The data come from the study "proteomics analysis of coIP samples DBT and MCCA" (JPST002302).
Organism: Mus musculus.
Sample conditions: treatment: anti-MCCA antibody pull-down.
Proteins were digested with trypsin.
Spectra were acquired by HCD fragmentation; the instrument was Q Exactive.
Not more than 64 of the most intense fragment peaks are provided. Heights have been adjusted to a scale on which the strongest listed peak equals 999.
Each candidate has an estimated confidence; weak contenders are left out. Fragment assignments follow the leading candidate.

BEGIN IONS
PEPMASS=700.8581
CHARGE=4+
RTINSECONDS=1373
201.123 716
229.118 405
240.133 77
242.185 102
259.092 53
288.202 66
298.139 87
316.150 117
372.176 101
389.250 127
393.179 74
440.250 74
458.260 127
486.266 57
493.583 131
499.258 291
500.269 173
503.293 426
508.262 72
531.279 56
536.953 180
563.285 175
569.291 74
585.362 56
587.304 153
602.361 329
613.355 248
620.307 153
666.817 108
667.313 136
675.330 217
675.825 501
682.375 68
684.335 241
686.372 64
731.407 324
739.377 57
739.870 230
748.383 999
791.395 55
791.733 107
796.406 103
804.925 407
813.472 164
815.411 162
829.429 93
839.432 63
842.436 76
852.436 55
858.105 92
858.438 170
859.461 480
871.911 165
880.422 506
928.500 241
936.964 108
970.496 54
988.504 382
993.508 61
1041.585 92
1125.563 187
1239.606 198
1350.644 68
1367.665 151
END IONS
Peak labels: 288.202 (y2 +LR) | 389.250 (y3 +T) | 503.293 (y4 +N) | 602.361 (y5 +V) | 731.407 (y6 +E) | 859.461 (y7 +Q) | 988.504 (y8 +E) | 1125.563 (y9 +H) | 563.285 (y9²⁺) | 1239.606 (y10 +N) | 620.307 (y10²⁺) | 1367.665 (y11 +Q) | 684.335 (y11²⁺) | 748.383 (y12²⁺ +K) | 499.258 (y12³⁺) | 804.925 (y13²⁺ +L) | 536.953 (y13³⁺) | 880.422 (y14²⁺ +C[+47.9847]) | 936.964 (y15²⁺ +I) | 993.508 (y16²⁺ +L) | 791.395 (y19³⁺ +KEE) | 858.105 (y21³⁺ +SL) | 229.118 (b2 +VE) | 316.150 (b3 +S) | 686.372 (b6 +LKE) | 815.411 (b7 +E) | 928.500 (b8 +L) | 1041.585 (b9 +I) | 486.266 (y4-NH3) | 842.436 (y7-NH3) | 970.496 (y8-H2O) | 1350.644 (y11-NH3) | 675.330 (y11-H2O²⁺) | 675.825 (y11-NH3²⁺) | 739.377 (y12-H2O²⁺) | 739.870 (y12-NH3²⁺) | 796.406 (y13-NH3²⁺) | 871.911 (y14-NH3²⁺) | 298.139 (b3-H2O) | 829.429 (b14-H2O²⁺) | 201.123 (a2) | 242.185 (internal LK) | 259.092 (internal EE) | 372.176 (internal EEL) | 393.179 (internal C[+47.9847]LK) | 458.260 (internal ESLK) | 500.269 (internal LKEE) | 508.262 (internal KQNH) | 791.733 (y19³⁺+i) | 858.438 (y21³⁺+i)
Best match: VESLKEELIC[+47.9847]LKQNHEQEVNTLR, tentative / VESLKEELLC[+47.9847]LKQNHEQEVNTLR, tentative
Observed mass: 2799.403 Da